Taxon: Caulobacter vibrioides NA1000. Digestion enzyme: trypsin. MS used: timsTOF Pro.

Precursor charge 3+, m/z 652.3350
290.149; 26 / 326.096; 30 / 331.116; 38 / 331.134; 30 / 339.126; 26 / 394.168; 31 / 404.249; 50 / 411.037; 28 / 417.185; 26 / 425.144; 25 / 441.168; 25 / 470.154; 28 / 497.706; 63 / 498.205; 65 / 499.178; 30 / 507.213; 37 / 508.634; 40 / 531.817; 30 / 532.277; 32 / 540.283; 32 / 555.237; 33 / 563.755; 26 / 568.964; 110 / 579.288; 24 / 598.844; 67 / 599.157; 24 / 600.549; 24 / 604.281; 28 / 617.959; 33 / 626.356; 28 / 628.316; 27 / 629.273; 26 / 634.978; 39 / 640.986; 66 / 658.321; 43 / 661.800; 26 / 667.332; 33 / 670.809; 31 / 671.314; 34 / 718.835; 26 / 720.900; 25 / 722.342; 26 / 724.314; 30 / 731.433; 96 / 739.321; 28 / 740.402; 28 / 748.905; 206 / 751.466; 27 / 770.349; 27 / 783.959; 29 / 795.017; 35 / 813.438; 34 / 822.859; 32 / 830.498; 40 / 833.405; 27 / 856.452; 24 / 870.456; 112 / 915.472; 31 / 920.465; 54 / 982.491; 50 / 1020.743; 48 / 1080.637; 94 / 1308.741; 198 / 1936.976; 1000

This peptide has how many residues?
Number of residues: 17.

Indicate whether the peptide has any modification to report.
No reportable modification.

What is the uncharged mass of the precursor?
That works out to 1953.983 Da: (m/z − 1.00728) × 3.

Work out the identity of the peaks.
404.249 (y3), 441.168 (b4-H2O), 497.706 (b9-H2O^2+), 498.205 (b9-NH3^2+), 499.178 (b5-NH3), 531.817 (y9-H2O^2+), 604.281 (b11-NH3^2+), 661.800 (b12-NH3^2+), 731.433 (y6), 740.402 (y13-NH3^2+), 748.905 (y13^2+), 813.438 (y14^2+), 830.498 (y7), 870.456 (y15^2+), 1080.637 (y9), 1308.741 (y11)

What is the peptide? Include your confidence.
QSNEGMIDHIVDLVEKK, 99%

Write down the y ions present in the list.
y3, y6, y7, y9, y11, y13, y14 and y15.

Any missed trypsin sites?
The missed-cleavage count is 1, with no cut after K16.

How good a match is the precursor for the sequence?
Theory gives m/z 652.3349; the error is then +0.1 ppm.

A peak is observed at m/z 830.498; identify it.
mz=830.498; ion=y7; description=the last 7 residues (VDLVEKK), charge 1+